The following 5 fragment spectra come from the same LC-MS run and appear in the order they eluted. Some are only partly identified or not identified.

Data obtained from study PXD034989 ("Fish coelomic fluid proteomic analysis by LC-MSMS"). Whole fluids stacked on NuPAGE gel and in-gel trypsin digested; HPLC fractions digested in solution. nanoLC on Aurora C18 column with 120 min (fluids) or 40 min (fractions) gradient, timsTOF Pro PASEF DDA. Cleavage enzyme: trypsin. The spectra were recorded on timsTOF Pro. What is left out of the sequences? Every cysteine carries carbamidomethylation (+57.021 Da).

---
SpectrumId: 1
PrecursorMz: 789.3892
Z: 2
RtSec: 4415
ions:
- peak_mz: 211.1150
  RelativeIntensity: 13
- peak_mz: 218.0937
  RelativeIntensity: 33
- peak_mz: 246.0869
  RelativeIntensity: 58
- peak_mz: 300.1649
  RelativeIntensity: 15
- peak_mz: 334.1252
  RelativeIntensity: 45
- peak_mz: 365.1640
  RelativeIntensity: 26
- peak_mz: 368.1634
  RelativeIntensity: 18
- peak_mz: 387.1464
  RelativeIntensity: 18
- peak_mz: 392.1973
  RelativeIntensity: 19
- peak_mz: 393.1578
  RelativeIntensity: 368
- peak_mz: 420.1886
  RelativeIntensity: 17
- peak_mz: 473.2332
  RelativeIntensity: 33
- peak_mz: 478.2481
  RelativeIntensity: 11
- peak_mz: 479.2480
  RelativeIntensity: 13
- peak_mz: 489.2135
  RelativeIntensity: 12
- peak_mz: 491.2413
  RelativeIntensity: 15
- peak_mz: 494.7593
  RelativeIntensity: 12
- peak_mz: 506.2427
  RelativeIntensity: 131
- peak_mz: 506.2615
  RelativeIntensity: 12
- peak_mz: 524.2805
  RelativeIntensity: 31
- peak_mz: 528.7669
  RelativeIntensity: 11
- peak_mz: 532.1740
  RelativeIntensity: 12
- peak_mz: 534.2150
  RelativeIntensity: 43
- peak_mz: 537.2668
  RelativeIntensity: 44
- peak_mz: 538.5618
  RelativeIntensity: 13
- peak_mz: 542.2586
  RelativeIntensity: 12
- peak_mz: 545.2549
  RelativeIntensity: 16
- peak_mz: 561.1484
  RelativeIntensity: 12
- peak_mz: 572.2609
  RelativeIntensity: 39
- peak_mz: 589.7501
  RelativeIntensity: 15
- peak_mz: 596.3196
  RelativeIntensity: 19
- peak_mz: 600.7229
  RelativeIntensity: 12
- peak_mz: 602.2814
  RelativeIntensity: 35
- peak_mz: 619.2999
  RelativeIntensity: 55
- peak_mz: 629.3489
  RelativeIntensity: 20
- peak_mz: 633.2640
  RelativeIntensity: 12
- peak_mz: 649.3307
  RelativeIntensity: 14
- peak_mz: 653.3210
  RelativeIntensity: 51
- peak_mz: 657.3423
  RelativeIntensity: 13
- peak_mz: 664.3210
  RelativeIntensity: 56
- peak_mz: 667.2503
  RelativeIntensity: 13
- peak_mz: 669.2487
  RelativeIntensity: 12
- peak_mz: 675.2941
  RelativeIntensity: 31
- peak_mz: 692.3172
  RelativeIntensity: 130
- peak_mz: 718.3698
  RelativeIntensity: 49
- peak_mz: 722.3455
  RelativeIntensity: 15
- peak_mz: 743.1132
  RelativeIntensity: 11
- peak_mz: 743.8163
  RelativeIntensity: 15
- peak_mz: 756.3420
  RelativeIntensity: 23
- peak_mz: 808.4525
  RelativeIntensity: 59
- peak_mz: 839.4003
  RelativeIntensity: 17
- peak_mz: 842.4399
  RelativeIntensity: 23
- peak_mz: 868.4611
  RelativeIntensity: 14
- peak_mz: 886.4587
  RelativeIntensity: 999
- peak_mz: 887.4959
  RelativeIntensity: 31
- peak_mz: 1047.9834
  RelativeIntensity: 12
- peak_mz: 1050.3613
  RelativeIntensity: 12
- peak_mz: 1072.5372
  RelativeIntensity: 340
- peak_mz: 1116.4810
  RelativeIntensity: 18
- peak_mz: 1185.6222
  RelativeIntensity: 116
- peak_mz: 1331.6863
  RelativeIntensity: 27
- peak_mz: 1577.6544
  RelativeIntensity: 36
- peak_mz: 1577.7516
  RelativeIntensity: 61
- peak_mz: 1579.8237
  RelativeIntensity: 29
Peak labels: 491.2413 is y4+, 619.2999 is y5+ +Q, 718.3698 is y6+ +V, 886.4587 is y8+ +PA, 1072.5372 is y9+ +W, 1185.6222 is y10+ +L, 246.0869 is b2+ +NM, 393.1578 is b3+ +F, 506.2427 is b4+ +L, 692.3172 is b5+ +W, 473.2332 is y4-H2O+, 602.2814 is y5-NH3+, 489.2135 is b4-NH3+, 675.2941 is b5-NH3+, 218.0937 is a2+, 365.1640 is a3+, 478.2481 is a4+, 664.3210 is a5+, 392.1973 is internal MFL, 524.2805 is internal PAVQQ, 653.3210 is internal PAVQQE
Best match: NMFLWPAVQQESK
ID confidence: 99%
Also possible: -

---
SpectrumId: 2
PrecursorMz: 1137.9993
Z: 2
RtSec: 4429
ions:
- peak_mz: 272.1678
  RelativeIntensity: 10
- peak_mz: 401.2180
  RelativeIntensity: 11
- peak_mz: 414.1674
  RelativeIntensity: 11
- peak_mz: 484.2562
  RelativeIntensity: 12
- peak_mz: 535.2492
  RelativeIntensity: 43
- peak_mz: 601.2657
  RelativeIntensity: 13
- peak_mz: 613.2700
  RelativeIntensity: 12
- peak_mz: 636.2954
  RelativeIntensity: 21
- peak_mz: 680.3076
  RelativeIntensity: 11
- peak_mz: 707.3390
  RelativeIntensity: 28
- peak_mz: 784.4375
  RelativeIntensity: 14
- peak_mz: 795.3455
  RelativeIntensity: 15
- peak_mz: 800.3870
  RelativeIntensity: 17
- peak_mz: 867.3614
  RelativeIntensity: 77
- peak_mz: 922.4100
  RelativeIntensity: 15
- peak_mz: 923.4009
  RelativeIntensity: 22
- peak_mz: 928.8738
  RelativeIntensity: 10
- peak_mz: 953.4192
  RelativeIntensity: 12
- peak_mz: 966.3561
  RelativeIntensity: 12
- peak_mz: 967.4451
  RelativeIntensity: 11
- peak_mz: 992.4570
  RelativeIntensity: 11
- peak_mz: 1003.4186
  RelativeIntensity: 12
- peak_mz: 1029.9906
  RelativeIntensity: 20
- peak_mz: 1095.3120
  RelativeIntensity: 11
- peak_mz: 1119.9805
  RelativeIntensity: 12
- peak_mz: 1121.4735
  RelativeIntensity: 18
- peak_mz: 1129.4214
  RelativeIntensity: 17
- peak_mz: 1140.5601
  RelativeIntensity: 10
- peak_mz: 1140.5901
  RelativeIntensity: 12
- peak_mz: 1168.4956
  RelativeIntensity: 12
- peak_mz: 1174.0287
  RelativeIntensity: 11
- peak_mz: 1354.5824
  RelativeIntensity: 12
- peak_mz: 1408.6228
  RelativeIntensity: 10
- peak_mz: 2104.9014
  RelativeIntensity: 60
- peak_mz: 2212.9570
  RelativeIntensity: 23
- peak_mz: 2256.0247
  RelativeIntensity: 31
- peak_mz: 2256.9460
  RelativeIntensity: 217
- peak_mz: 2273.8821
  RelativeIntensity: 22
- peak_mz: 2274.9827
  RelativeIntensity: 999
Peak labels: 535.2492 is y4+, 636.2954 is y5+ +T, 707.3390 is y6+ +A, 867.3614 is y7+ +C, 928.8738 is y15++, 2104.9014 is y17+ +TF, 680.3076 is b6+, 922.4100 is b8+ +NQ, 1408.6228 is b12+, 401.2180 is b4-H2O+, 2274.9827 is precursor+
Best match: GLTFNM(+15.99)NQWNSVCATWDSK
ID confidence: 90%
Also possible: -

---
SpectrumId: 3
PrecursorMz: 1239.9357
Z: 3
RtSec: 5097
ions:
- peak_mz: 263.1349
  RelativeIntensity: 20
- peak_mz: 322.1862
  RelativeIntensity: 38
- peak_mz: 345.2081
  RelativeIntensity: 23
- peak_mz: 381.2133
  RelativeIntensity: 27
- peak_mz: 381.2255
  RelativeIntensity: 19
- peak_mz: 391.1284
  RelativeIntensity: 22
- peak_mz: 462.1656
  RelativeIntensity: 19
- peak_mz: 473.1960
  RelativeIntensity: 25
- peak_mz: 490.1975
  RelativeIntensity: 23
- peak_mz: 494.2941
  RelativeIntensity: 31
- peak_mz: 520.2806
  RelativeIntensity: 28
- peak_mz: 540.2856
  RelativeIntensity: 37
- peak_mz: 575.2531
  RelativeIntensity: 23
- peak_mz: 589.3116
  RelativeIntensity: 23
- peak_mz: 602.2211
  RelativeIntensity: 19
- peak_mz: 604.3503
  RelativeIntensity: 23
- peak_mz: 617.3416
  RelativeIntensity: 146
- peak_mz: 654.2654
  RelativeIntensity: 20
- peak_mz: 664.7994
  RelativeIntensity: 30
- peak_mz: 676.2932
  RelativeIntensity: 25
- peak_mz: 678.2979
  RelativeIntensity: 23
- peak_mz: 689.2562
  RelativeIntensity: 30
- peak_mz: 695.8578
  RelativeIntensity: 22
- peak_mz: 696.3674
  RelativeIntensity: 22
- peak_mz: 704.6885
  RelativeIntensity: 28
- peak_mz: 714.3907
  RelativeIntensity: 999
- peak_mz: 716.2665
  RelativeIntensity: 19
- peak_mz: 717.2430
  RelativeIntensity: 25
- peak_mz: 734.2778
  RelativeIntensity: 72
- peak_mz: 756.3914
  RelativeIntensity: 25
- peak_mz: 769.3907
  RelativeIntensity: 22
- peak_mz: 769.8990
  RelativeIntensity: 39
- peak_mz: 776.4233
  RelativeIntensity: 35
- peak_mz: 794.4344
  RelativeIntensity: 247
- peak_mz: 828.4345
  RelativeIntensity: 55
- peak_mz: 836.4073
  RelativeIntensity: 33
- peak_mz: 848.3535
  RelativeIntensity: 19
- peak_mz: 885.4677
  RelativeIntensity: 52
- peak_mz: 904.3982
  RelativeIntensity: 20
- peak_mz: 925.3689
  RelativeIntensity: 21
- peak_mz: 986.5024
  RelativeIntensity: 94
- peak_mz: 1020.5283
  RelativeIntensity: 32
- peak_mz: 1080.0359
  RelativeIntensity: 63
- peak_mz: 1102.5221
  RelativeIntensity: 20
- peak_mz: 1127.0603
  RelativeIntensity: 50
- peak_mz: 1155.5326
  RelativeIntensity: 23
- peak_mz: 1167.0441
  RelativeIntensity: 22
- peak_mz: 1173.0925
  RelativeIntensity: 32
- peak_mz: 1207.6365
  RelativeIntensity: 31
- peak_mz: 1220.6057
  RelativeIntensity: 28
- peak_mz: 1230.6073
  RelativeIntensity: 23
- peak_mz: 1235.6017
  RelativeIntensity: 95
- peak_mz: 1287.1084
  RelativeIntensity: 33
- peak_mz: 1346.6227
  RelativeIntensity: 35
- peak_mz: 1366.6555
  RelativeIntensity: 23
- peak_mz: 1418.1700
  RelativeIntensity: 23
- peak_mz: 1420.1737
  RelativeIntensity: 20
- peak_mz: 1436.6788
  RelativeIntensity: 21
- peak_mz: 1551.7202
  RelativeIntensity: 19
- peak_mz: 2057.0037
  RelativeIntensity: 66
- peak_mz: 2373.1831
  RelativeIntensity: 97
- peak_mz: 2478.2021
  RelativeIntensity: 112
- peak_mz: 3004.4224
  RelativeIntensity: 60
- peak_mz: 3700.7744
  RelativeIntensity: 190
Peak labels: 322.1862 is y2+ +FR, 520.2806 is y4+ +PT, 617.3416 is y5+ +P, 714.3907 is y6+ +P, 828.4345 is y7+ +N, 885.4677 is y8+ +G, 986.5024 is y9+ +T, 1346.6227 is y12+ +CEA, 1155.5326 is y21++, 381.2133 is b4+, 494.2941 is b5+ +I, 794.4344 is b8+ +TAQ, 1020.5283 is b10+ +PE, 2057.0037 is b20+, 3004.4224 is b29+, 664.7994 is y12-H2O++, 776.4233 is b8-H2O+, 391.1284 is internal TCE, 462.1656 is internal TCEA
Best match: SPPVITAQPESVTTFSADDITLTCEATGNPPPTFR
ID confidence: 90%
Also possible: -

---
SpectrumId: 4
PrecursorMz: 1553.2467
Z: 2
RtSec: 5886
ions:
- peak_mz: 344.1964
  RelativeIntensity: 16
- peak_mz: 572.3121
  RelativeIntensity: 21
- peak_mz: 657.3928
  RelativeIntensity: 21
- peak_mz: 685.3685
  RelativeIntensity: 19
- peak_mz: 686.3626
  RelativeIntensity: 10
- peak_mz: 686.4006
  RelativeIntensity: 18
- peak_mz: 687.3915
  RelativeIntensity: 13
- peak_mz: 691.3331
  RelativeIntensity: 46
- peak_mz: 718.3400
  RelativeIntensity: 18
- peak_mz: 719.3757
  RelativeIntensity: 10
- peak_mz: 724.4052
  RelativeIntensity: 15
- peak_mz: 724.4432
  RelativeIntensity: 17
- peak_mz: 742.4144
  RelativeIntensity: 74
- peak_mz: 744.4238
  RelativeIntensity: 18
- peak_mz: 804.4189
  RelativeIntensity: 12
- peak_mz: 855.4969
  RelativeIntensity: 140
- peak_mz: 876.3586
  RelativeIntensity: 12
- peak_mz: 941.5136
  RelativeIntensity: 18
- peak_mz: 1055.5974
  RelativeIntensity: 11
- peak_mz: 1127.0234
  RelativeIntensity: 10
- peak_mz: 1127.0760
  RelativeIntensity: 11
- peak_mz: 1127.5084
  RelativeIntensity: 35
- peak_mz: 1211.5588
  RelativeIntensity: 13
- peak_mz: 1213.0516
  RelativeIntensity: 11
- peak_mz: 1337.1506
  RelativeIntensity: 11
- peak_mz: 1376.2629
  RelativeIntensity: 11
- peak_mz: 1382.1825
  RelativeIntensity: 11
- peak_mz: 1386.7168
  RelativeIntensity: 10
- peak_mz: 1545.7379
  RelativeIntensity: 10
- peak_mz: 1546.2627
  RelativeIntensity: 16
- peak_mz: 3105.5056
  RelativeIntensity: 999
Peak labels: 691.3331 is y6+, 804.4189 is y7+ +L, 344.1964 is b3+ +MVI, 572.3121 is b5+ +LD, 742.4144 is b7+ +IG, 855.4969 is b8+ +L, 1386.7168 is b13+, 724.4052 is b7-H2O+, 3105.5056 is precursor+
Best match: MVILDIGLPTGFEPENSDLEMLTNSVDR
ID confidence: 90%
Also possible: -

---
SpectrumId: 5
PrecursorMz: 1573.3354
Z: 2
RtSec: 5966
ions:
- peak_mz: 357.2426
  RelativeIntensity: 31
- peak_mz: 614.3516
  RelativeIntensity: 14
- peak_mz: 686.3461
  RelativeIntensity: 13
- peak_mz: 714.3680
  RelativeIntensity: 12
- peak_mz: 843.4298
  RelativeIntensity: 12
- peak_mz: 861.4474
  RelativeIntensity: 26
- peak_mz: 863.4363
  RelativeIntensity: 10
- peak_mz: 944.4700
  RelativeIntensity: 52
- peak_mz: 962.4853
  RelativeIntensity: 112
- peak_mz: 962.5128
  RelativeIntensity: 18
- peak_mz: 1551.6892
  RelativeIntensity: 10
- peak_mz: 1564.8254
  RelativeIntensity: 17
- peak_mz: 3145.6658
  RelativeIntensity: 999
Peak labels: 357.2426 is y3+ +PLK, 614.3516 is y5+ +EQ, 861.4474 is b8+, 962.4853 is b9+ +T, 686.3461 is b6-NH3+, 843.4298 is b8-H2O+, 944.4700 is b9-H2O+, 1564.8254 is precursor-NH3++, 3145.6658 is precursor+
Best match: TVNLFQSATPYTPSLSELIIENIEQPLK
ID confidence: 60%
Also possible: something else [40%]